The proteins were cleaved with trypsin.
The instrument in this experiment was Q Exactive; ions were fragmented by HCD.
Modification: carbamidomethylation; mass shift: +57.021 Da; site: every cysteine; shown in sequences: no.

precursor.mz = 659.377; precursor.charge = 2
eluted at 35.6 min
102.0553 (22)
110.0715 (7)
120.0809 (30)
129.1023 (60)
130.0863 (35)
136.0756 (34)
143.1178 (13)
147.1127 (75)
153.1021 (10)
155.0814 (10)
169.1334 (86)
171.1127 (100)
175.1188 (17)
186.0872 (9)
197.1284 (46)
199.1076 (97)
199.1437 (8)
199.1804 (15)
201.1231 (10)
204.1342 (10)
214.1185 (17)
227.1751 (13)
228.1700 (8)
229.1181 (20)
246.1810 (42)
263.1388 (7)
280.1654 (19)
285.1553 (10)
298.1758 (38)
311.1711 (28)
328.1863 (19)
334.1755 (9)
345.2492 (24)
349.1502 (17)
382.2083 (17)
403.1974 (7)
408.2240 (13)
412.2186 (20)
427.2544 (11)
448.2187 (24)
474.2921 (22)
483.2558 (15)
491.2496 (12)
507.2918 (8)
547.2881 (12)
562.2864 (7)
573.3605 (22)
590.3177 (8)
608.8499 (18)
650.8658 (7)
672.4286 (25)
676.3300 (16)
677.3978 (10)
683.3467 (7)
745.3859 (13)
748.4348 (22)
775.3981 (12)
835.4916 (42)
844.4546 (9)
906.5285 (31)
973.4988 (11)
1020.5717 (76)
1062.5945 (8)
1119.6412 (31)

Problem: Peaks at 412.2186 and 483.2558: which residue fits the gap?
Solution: Measured gap 71.0372 versus residue mass 71.0371: a match to alanine (A).

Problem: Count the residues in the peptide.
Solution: A total of 12 residues.

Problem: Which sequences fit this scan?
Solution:
1. TPVNAYVVEVVK, 99%

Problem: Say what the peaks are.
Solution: imm. E at 102.0553; y1-H2O at 129.1023; y1-NH3 at 130.0863; imm. Y at 136.0756; y1 at 147.1127; int(PV-CO) at 169.1334; a2 at 171.1127; int(NA) at 186.0872; int(PV) at 197.1284; b2 at 199.1076; int(VV) at 199.1437; int(VE-CO) at 201.1231; int(VN) at 214.1185; y2-H2O at 228.1700; int(VE) at 229.1181; y2 at 246.1810; int(YV) at 263.1388; b3-H2O at 280.1654; int(VNA) at 285.1553; b3 at 298.1758; int(PVN) at 311.1711; int(VVE) at 328.1863; int(AYV) at 334.1755; y3 at 345.2492; int(NAY) at 349.1502; int(PVNA) at 382.2083; b4 at 412.2186; int(VVEV) at 427.2544; int(VNAY) at 448.2187; y4 at 474.2921; b5 at 483.2558; int(YVVE) at 491.2496; y5 at 573.3605; y11^2 at 608.8499; p-NH3^2 at 650.8658; y6 at 672.4286; b7 at 745.3859; y7 at 835.4916; b8 at 844.4546; y8 at 906.5285; b9 at 973.4988; y9 at 1020.5717; y10 at 1119.6412

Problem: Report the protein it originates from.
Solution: 4-hydroxy-3-methylbut-2-enyl diphosphate reductase (ispH, A3DDC0, Acetivibrio thermocellus), residues 398 to 409.